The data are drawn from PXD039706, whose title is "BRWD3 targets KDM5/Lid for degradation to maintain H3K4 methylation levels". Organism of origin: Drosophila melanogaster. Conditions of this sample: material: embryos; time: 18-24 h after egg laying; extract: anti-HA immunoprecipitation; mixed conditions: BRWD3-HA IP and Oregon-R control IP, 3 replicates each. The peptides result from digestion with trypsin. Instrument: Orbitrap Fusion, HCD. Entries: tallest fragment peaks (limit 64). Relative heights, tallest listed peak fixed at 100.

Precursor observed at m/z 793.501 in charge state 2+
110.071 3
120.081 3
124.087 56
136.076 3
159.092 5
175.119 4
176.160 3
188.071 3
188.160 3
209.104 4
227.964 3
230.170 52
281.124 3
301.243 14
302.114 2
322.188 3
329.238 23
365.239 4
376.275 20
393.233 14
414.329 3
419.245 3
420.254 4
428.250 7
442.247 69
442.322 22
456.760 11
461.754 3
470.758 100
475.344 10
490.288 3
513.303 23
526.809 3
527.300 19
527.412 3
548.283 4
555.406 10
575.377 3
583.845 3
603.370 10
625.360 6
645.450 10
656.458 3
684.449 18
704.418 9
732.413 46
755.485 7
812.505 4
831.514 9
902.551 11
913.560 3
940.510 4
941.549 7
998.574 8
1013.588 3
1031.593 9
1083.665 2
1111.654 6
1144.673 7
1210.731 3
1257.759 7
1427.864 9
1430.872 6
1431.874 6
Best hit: (tmt)-VLLEAGEGLVK(tmt)
Match probability: 99%
Molecular formula: C67[13C]8H130N14[15N]2O20 | Backbone bonds with an ion: 10 of 10 | Stretches of unproven order: none
Peak assignments:
376.275 → y1 +K(tmt)
475.344 → y2 +V
645.450 → y4 +GL
831.514 → y6 +GE
902.551 → y7 +A
1031.593 → y8 +E
1144.673 → y9 +L
1257.759 → y10 +L
329.238 → b1 +(tmt)-V
442.322 → b2 +L
555.406 → b3 +L
684.449 → b4 +E
755.485 → b5 +A
812.505 → b6 +G
941.549 → b7 +E
998.574 → b8 +G
1111.654 → b9 +L
1210.731 → b10 +V
1013.588 → y8-H2O
301.243 → a1
414.329 → a2
527.412 → a3
656.458 → a4
913.560 → a7
1083.665 → a9
230.170 → intact tag